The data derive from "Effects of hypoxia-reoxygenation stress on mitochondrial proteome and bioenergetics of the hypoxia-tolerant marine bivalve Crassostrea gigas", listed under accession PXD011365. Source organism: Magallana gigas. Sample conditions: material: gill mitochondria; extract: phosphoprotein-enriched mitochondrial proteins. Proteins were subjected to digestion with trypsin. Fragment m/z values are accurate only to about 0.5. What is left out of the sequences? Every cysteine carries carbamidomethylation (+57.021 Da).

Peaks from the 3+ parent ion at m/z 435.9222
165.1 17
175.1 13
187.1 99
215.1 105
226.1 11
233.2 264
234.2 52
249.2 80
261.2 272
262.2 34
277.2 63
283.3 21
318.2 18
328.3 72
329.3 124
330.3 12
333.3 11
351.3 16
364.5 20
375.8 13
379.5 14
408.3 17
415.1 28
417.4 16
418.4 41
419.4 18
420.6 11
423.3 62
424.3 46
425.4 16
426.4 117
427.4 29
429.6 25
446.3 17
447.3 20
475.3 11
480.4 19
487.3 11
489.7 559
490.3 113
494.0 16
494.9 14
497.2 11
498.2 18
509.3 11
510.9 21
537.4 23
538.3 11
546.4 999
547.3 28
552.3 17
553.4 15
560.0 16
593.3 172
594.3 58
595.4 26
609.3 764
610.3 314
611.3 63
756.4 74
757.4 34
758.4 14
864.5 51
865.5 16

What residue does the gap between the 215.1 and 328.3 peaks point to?
The two peaks differ by 113.2; this matches leucine or isoleucine (L/I), residue mass 113.1.

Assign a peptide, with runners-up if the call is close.
DVLPKPDVIPGR
Certainty: almost certain
Also possible: -

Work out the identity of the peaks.
546.4 y10++, 489.7 b9++ or y9++, 329.3 y3+, 215.1 b2+, 187.1 a2+, 328.3 b3+, 277.2 b5++, 864.5 b8+, 865.5 b8+ M+1

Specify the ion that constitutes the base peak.
m/z 546.4 corresponds to y10++, i.e. the last 10 residues (LPKPDVIPGR), charge 2+.

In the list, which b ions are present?
b2, b3, b5 and b8.

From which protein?
N-terminal EF-hand calcium-binding protein 1 (A0A8W8KGE5), residues 152 to 163 (not unique: other genes encoding it, 1).

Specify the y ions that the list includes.
y3 and y10.